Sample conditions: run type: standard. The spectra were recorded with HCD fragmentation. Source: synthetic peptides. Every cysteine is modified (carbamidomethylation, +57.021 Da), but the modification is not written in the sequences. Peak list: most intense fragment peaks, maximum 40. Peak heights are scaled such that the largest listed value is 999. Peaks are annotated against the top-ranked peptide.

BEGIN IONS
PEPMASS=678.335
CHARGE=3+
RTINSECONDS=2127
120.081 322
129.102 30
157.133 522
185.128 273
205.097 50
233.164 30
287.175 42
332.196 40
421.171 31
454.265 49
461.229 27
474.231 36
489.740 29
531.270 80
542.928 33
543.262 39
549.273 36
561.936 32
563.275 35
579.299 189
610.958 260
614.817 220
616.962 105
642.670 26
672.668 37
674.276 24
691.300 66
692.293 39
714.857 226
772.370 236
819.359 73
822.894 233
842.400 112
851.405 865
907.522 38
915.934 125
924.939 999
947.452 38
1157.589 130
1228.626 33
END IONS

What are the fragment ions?
120.08 Imm-F, 157.13 a2, 185.13 b2, 205.10 int. FG, 332.20 b3, 421.17 int. FGTD, 474.23 y7++, 531.27 y4, 579.30 y9++, 614.82 y10++, 616.96 y16+++, 674.28 y5-NH3, 691.30 y5, 714.86 y12++, 772.37 y13++, 819.36 y6, 822.89 y14++, 842.40 y15-H2O++, 851.41 y15++, 915.93 y16-H2O++, 924.94 y16++, 947.45 y7, 1157.59 y9, 1228.63 y10

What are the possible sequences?
ALFGTDAEAPIKQCPVCR
Confidence in the match: confident, 99%
Competing matches: nothing close